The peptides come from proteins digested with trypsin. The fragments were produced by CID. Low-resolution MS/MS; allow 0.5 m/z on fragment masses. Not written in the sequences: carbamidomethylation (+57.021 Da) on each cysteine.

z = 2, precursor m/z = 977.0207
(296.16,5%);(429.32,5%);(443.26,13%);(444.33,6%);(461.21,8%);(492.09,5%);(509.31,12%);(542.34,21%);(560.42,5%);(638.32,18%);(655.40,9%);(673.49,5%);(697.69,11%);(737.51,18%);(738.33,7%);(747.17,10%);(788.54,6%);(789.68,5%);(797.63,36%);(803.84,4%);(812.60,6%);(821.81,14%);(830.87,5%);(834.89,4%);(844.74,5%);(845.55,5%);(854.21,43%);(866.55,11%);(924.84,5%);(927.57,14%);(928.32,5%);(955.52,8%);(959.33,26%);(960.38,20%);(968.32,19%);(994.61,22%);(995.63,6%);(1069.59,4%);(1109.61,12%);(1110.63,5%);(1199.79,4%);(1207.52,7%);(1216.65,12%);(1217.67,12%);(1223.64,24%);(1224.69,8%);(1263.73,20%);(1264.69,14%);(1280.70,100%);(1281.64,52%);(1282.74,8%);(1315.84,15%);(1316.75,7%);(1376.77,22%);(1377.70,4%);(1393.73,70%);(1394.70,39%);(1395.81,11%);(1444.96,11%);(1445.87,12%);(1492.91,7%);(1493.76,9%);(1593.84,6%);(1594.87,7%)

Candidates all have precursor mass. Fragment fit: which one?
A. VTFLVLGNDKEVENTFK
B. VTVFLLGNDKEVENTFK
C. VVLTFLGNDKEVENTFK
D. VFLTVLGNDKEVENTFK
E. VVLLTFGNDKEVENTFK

The answer is VFLTVLGNDKEVENTFK, option D. Matches (b and y ions) = 23 for A, 19 for B, 20 for C, 25 for D and 17 for E.

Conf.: 99%
Assigned peaks:
| m/z | ion |
|---|---|
| 443.26 | b(4)-H2O |
| 461.21 | b(4) |
| 509.31 | y(4) |
| 542.34 | b(5)-H2O |
| 560.42 | b(5) |
| 638.32 | y(5) |
| 655.40 | b(6)-H2O |
| 673.49 | b(6) |
| 697.69 | y(12)^2+ |
| 737.51 | y(6) |
| 738.33 | y(6) M+1 |
| 747.17 | y(13)^2+ |
| 788.54 | y(14)-H2O^2+ |
| 797.63 | y(14)^2+ |
| 854.21 | y(15)^2+ |
| 866.55 | y(7) |
| 927.57 | y(16)^2+ |
| 968.32 | prec-H2O^2+ |
| 994.61 | y(8) |
| 995.63 | y(8) M+1 |
| 1069.59 | b(10)-H2O |
| 1109.61 | y(9) |
| 1110.63 | y(9) M+1 |
| 1199.79 | b(11)-NH3 |
| 1216.65 | b(11) |
| 1223.64 | y(10) |
| 1224.69 | y(10) M+1 |
| 1280.70 | y(11) |
| 1281.64 | y(11) M+1 |
| 1315.84 | b(12) |
| 1316.75 | b(12) M+1 |
| 1376.77 | y(12)-NH3 |
| 1377.70 | y(12)-NH3 M+1 |
| 1393.73 | y(12) |
| 1394.70 | y(12) M+1 |
| 1492.91 | y(13) |
| 1593.84 | y(14) |
| 1594.87 | y(14) M+1 |